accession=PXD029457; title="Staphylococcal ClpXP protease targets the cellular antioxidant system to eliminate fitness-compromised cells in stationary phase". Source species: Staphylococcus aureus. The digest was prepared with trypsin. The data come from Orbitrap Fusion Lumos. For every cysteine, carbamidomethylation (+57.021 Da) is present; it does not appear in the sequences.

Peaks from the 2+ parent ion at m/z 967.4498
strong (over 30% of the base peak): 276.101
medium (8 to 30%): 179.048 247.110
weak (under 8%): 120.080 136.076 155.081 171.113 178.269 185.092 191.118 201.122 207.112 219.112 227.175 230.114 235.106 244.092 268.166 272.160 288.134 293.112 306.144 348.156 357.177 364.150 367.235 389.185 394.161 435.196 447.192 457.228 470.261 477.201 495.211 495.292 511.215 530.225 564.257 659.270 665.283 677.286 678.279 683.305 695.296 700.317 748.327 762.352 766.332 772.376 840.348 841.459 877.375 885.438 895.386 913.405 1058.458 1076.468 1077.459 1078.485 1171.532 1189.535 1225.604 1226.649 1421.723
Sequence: AFSFETTEYILDQLPC
Estimated confidence: 99%
Formula: C88H128N18O29S; Calculated mass: 1932.8815 Da; Precursor error: +1.8 ppm; Matched intensity: 72%; Cleavages seen: 9 of 15; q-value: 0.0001; Protein: tRNA uridine 5-carboxymethylaminomethyl modification enzyme MnmG (mnmG, P64229); Species: Staphylococcus aureus; Measured neutral mass: 1932.885 Da; Specificity: one end was not made by the enzyme; Order taken from the database: A1-F2, F4-T6, T7-E8, L11-Q13
Peak annotations: 120.080 (imm F); 136.076 (imm Y); 179.048 (y1+); 191.118 (a2+); 207.112 (int FS-CO); 219.112 (b2+); 227.175 (int IL); 235.106 (int FS); 244.092 (int DQ); 276.101 (y2+); 288.134 (b3-H2O+); 293.112 (int EY); 306.144 (b3+); 357.177 (int LDQ); 364.150 (int SFE); 389.185 (y3+); 394.161 (int TEY); 435.196 (b4-H2O+); 470.261 (int ILDQ); 495.211 (int TTEY); 511.215 (int FSFE); 665.283 (b6-H2O+); 683.305 (b6+); 766.332 (b7-H2O+); 895.386 (b8-H2O+); 913.405 (b8+); 1058.458 (b9-H2O+); 1076.468 (b9+); 1171.532 (b10-H2O+); 1189.535 (b10+)